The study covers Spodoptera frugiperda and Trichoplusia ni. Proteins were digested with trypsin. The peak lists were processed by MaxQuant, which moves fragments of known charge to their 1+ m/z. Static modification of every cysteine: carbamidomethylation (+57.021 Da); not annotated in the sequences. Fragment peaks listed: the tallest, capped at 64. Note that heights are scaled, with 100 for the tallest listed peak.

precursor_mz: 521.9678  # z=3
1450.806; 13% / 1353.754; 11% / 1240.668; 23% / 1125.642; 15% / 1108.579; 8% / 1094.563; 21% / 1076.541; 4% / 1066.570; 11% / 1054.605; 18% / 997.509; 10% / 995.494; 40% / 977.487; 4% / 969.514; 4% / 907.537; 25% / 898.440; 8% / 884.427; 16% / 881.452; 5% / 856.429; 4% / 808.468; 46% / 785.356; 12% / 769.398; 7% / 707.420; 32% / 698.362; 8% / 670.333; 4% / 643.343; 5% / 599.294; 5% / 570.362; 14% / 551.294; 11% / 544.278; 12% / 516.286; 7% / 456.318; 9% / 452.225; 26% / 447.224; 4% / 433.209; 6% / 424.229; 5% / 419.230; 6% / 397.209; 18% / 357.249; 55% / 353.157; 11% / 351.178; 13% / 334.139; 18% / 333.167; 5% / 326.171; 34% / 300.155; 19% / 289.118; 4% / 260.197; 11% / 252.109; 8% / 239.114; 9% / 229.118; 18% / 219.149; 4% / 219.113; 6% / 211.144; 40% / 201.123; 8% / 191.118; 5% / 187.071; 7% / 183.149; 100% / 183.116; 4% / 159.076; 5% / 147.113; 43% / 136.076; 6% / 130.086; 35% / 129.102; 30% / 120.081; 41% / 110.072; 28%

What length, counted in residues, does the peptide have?
The peptide has 14 residues.

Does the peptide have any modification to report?
Negative.

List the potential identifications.
LPLDAFVTHNVPLK - 0.99

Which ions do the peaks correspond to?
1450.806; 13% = y13 / 1353.754; 11% = y12 / 1240.668; 23% = y11 / 1125.642; 15% = y10 / 1108.579; 8% = b10 / 1094.563; 21% = unassigned / 1076.541; 4% = unassigned / 1066.570; 11% = unassigned / 1054.605; 18% = y9 / 997.509; 10% = unassigned / 995.494; 40% = unassigned / 977.487; 4% = unassigned / 969.514; 4% = unassigned / 907.537; 25% = y8 / 898.440; 8% = unassigned / 884.427; 16% = unassigned / 881.452; 5% = unassigned / 856.429; 4% = unassigned / 808.468; 46% = y7 / 785.356; 12% = unassigned / 769.398; 7% = unassigned / 707.420; 32% = y6 / 698.362; 8% = unassigned / 670.333; 4% = unassigned / 643.343; 5% = int. PLDAFV / 599.294; 5% = unassigned / 570.362; 14% = y5 / 551.294; 11% = unassigned / 544.278; 12% = int. PLDAF / 516.286; 7% = unassigned / 456.318; 9% = y4 / 452.225; 26% = int. VTHN / 447.224; 4% = int. LDAF / 433.209; 6% = int. DAFV / 424.229; 5% = unassigned / 419.230; 6% = int. AFVT / 397.209; 18% = int. PLDA / 357.249; 55% = y3 / 353.157; 11% = int. THN / 351.178; 13% = int. HNV / 334.139; 18% = int. DAF / 333.167; 5% = unassigned / 326.171; 34% = int. PLD / 300.155; 19% = int. LDA / 289.118; 4% = unassigned / 260.197; 11% = y2 / 252.109; 8% = int. HN / 239.114; 9% = int. TH / 229.118; 18% = int. LD / 219.149; 4% = unassigned / 219.113; 6% = int. AF / 211.144; 40% = b2 / 201.123; 8% = int. VT / 191.118; 5% = int. AF-CO / 187.071; 7% = int. DA / 183.149; 100% = a2 / 183.116; 4% = unassigned / 159.076; 5% = int. DA-CO / 147.113; 43% = y1 / 136.076; 6% = unassigned / 130.086; 35% = y1-NH3 / 129.102; 30% = y1-H2O / 120.081; 41% = imm(F) / 110.072; 28% = imm(H)

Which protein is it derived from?
S-(hydroxymethyl)glutathione dehydrogenase (LOC118272357, A0A9R0D8T3, Spodoptera frugiperda), residues 342 to 355; number of other genes with the same peptide: 1.